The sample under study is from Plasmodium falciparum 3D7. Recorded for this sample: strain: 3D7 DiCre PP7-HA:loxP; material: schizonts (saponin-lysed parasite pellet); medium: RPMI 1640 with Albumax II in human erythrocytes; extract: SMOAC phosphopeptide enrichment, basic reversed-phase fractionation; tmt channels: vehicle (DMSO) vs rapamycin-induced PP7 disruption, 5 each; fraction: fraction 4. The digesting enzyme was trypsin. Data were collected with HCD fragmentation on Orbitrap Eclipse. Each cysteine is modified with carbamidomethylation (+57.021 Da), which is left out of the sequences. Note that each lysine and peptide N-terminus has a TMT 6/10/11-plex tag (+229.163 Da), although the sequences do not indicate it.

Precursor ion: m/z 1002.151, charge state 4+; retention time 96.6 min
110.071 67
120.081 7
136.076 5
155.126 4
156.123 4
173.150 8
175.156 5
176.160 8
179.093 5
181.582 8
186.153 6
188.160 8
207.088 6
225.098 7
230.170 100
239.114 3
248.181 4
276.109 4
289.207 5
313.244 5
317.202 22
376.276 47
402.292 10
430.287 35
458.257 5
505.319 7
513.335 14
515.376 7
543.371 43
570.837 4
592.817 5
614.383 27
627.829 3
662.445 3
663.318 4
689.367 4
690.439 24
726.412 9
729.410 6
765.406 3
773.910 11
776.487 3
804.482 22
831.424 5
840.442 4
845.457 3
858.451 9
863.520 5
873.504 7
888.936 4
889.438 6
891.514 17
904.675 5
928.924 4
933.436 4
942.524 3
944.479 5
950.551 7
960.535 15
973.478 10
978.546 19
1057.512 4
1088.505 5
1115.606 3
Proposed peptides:
1. SLIFNSSHS(ph)S(ph)NS(ph)GCS(ph)DDDTKDDEDTHK [0.95]
Modified residues: phosphorylation on S9, phosphorylation on S10, phosphorylation on S12 and phosphorylation on S15
Calculated mass: 4004.5708 Da
Explained intensity: 81%
Bond coverage: 18 of 26
Protein: Conserved oligomeric Golgi complex subunit 4, putative (PF3D7_0615800, C6KSZ9)
Protein positions: 3-29
Precursor neutral mass: 4004.575 Da
Annotated peaks: y1 at 376.28, y2 at 513.34, y3 at 614.38, y4 at 729.41, y5 at 858.45, y6 at 973.48, y7 at 1088.51, y9^2 at 773.91, y10^2 at 831.42, y11^2 at 888.94, b1 at 317.20, b2 at 430.29, b3 at 543.37, b4 at 690.44, b5 at 804.48, b6 at 891.51, b7 at 978.55, b8 at 1115.61, y5-H2O at 840.44, b6-H2O at 873.50, b7-H2O at 960.54, b9-H3PO4^2 at 592.82, a1 at 289.21, a2 at 402.29, a3 at 515.38, a4 at 662.45, a5 at 776.49, a6 at 863.52, a7 at 950.55, SH-H2O internal at 207.09, SH internal at 225.10, TH internal at 239.11, DDTK internal at 689.37, H immonium at 110.07, F immonium at 120.08, intact tag at 230.17, y11^2 iso1 at 889.44